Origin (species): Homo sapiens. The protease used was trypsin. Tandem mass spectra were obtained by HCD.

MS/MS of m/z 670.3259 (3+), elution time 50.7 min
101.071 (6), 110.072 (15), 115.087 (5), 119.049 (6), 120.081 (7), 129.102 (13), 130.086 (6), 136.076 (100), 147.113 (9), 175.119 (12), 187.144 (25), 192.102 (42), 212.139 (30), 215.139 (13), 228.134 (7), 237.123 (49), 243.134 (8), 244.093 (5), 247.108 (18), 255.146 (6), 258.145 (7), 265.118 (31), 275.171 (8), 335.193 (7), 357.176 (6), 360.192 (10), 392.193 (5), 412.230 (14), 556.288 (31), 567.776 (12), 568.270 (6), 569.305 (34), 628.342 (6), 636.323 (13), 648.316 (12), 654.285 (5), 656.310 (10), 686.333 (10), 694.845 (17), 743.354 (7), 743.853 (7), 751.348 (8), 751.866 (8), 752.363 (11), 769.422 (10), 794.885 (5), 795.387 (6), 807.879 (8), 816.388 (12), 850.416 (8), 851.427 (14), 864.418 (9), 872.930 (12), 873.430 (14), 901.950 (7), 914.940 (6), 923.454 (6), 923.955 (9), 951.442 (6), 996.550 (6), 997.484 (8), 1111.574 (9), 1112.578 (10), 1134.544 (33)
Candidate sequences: {"YTIEN[+0.9840]PRHFVDSHHQK": 0.65, "YTIENPR[+0.9840]HFVDSHHQK": 0.30}
Same sequence; the site is what is uncertain.
From protein: Staphylococcal nuclease domain-containing protein 1 (SND1, Q7KZF4)
Residues: 178-193
Taxon: Homo sapiens
Measured neutral mass: 2007.956 Da
Annotation for the first candidate: {"101.071": "Q immonium", "110.072": "H immonium", "120.081": "F immonium", "129.102": "y1-H2O", "130.086": "y1-NH3", "136.076": "Y immonium", "147.113": "y1", "187.144": "internal TI-CO", "215.139": "internal TI", "237.123": "a2", "243.134": "internal IE", "247.108": "b2-H2O", "258.145": "y2-NH3", "265.118": "b2", "275.171": "y2", "360.192": "b3-H2O", "412.230": "y3", "567.776": "y9(2+)", "636.323": "y5", "743.354": "y12-NH3(2+)", "743.853": "y12-NH3(2+)+i", "751.348": "y6", "751.866": "y12(2+)", "752.363": "y12(2+)+i", "807.879": "y13-NH3(2+)", "816.388": "y13(2+)", "850.416": "y7", "864.418": "y14-NH3(2+)", "872.930": "y14(2+)", "873.430": "y14(2+)+i", "914.940": "y15-NH3(2+)", "923.454": "y15(2+)", "923.955": "y15(2+)+i", "997.484": "y8", "1134.544": "y9"}